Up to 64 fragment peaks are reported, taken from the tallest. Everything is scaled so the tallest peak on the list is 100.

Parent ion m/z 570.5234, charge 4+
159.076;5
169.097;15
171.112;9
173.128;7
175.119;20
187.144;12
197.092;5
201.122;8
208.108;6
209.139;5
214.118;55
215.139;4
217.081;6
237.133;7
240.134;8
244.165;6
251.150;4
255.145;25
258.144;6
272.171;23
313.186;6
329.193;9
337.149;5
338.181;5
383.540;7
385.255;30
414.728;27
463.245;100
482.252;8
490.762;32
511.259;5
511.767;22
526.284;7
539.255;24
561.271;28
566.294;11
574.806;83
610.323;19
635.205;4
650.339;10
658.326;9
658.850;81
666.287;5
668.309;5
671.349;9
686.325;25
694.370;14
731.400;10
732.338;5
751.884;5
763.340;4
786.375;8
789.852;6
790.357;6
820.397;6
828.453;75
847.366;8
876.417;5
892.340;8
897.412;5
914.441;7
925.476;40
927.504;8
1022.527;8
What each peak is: y1 = 175.119; y3 = 329.193; y8²⁺ = 490.762; y9²⁺ = 526.284; y10²⁺ = 574.806; y10³⁺ = 383.540; y11²⁺ = 610.323; y12²⁺ = 658.850; y13²⁺ = 694.370; y13³⁺ = 463.245; y14²⁺ = 751.884; b2 = 171.112; b3 = 258.144; b10 = 892.340; y8-NH3²⁺ = 482.252; y10-NH3²⁺ = 566.294; y12-NH3²⁺ = 650.339; b3-H2O = 240.134; internal AS = 159.076; internal AP = 169.097
Interpretation: VASASGGSC[+57.0215]DAPAPAPFNHRPGR, 0.99
PTMs: carbamidomethylation on C9
Chemical formula: C95H147N33O31S
Monoisotopic mass: 2278.0661 Da
Precursor error: -0.7 ppm
Explained intensity: 44%
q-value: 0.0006
Protein match: Drebrin (Dbn1, Q9QXS6)
Taxon: Mus musculus
Precursor neutral mass: 2278.064 Da
Order taken from the database: V1-A2, A4-C9, P16-R20, P21-G22

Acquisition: The sample under study is from Mus musculus. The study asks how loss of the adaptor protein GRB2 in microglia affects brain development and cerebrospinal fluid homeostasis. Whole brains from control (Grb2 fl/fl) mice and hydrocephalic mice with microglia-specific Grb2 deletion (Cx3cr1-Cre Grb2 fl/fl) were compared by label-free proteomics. Sample details: material: whole brain; genotype: microglia-specific Grb2 knockout (Cx3cr1-Cre Grb2 fl/fl); health: hydrocephalus. Protease: trypsin. The peptide ions were fragmented by HCD; the mass spectrometer was Q Exactive Plus.